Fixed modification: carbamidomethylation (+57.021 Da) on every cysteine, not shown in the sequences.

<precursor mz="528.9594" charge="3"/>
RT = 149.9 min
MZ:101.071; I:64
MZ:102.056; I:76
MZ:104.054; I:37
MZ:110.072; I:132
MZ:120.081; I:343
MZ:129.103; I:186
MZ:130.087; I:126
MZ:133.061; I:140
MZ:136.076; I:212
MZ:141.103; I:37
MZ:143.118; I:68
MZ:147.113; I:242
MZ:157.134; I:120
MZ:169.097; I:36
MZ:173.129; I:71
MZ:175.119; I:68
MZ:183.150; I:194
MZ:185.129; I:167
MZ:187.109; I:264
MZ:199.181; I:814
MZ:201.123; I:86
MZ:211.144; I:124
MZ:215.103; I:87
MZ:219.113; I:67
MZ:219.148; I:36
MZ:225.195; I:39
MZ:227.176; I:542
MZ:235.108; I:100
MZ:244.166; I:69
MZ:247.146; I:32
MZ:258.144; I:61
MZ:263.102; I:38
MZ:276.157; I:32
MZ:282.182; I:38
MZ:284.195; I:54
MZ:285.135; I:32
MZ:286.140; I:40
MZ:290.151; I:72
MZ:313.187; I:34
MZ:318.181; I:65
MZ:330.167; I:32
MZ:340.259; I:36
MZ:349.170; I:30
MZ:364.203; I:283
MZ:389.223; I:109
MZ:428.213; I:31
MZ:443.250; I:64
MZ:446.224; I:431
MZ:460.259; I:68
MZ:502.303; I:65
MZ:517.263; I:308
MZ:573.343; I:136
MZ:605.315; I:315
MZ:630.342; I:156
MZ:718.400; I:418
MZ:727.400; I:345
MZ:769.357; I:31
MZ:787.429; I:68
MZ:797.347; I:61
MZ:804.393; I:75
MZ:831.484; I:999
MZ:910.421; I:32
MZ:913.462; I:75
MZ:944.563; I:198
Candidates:
  LAVFAAVDAPIAPSDK [99%]
Modified residues: none; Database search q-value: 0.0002; Protein match: Presequence protease, mitochondrial (PITRM1, A0A8V0XRX1); Protein's organism: Gallus gallus; Residues whose order the peaks leave open: L1-A2, F4-A5, S14-D15
Ions assigned:
MZ:101.071; I:64; label:unknown
MZ:102.056; I:76; label:unknown
MZ:104.054; I:37; label:unknown
MZ:110.072; I:132; label:unknown
MZ:120.081; I:343; label:Imm-F
MZ:129.103; I:186; label:y1-H2O
MZ:130.087; I:126; label:y1-NH3
MZ:133.061; I:140; label:unknown
MZ:136.076; I:212; label:unknown
MZ:141.103; I:37; label:unknown
MZ:143.118; I:68; label:unknown
MZ:147.113; I:242; label:y1
MZ:157.134; I:120; label:a2
MZ:169.097; I:36; label:unknown
MZ:173.129; I:71; label:unknown
MZ:175.119; I:68; label:unknown
MZ:183.150; I:194; label:unknown
MZ:185.129; I:167; label:b2
MZ:187.109; I:264; label:unknown
MZ:199.181; I:814; label:unknown
MZ:201.123; I:86; label:unknown
MZ:211.144; I:124; label:unknown
MZ:215.103; I:87; label:y4-NH3^2
MZ:219.113; I:67; label:unknown
MZ:219.148; I:36; label:unknown
MZ:225.195; I:39; label:unknown
MZ:227.176; I:542; label:unknown
MZ:235.108; I:100; label:unknown
MZ:244.166; I:69; label:unknown
MZ:247.146; I:32; label:unknown
MZ:258.144; I:61; label:unknown
MZ:263.102; I:38; label:unknown
MZ:276.157; I:32; label:unknown
MZ:282.182; I:38; label:int(API)
MZ:284.195; I:54; label:b3
MZ:285.135; I:32; label:unknown
MZ:286.140; I:40; label:int(AVD)
MZ:290.151; I:72; label:int(FAA)
MZ:313.187; I:34; label:unknown
MZ:318.181; I:65; label:int(AVF)
MZ:330.167; I:32; label:unknown
MZ:340.259; I:36; label:unknown
MZ:349.170; I:30; label:y3
MZ:364.203; I:283; label:y7^2
MZ:389.223; I:109; label:unknown
MZ:428.213; I:31; label:y4-H2O
MZ:443.250; I:64; label:unknown
MZ:446.224; I:431; label:y4
MZ:460.259; I:68; label:unknown
MZ:502.303; I:65; label:b5
MZ:517.263; I:308; label:y5
MZ:573.343; I:136; label:b6
MZ:605.315; I:315; label:unknown
MZ:630.342; I:156; label:y6
MZ:718.400; I:418; label:unknown
MZ:727.400; I:345; label:y7
MZ:769.357; I:31; label:unknown
MZ:787.429; I:68; label:b8
MZ:797.347; I:61; label:unknown
MZ:804.393; I:75; label:unknown
MZ:831.484; I:999; label:unknown
MZ:910.421; I:32; label:unknown
MZ:913.462; I:75; label:y9
MZ:944.563; I:198; label:unknown

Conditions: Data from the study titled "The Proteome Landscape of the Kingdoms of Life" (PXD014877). The peptides come from proteins digested with trypsin. The measurements used Q Exactive as the mass spectrometer and HCD for fragmentation.